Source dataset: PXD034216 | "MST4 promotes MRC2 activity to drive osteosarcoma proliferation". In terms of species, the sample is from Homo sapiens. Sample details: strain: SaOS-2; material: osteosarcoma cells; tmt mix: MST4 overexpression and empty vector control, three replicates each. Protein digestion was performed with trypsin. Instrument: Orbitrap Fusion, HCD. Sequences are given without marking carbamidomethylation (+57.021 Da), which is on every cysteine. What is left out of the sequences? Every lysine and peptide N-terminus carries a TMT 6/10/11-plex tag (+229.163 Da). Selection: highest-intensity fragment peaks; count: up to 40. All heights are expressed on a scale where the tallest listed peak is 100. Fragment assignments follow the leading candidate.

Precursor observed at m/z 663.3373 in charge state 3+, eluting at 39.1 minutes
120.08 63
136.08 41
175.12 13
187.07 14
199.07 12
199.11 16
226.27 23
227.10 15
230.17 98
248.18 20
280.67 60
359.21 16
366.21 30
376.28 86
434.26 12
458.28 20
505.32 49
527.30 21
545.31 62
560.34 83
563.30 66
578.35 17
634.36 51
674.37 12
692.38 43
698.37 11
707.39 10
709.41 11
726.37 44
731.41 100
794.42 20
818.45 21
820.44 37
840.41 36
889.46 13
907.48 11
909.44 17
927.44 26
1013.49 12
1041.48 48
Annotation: [(376.28, "y1+ +K"), (578.35, "y2+ +W[Oxidation]"), (707.39, "y3+ +E"), (794.42, "y4+ +S"), (359.21, "b1+ +E"), (458.28, "b2+ +V"), (545.31, "b3+ +S"), (692.38, "b4+ +F"), (820.44, "b5+ +Q"), (907.48, "b6+ +S"), (560.34, "y2-H2O+"), (527.30, "b3-H2O+"), (674.37, "b4-H2O+"), (889.46, "b6-H2O+"), (120.08, "imm(F)"), (230.17, "whole tag")]
Assignment: EVSFQSTGESEW[Oxidation]K [0.90]
Chemical formula: C82[13C]8H136N18[15N]2O30 | Backbone bonds with an ion: 10 of 12 | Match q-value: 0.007 | Precursor neutral mass: 1986.990 Da | Order not fixed by the main ion series: T7-E9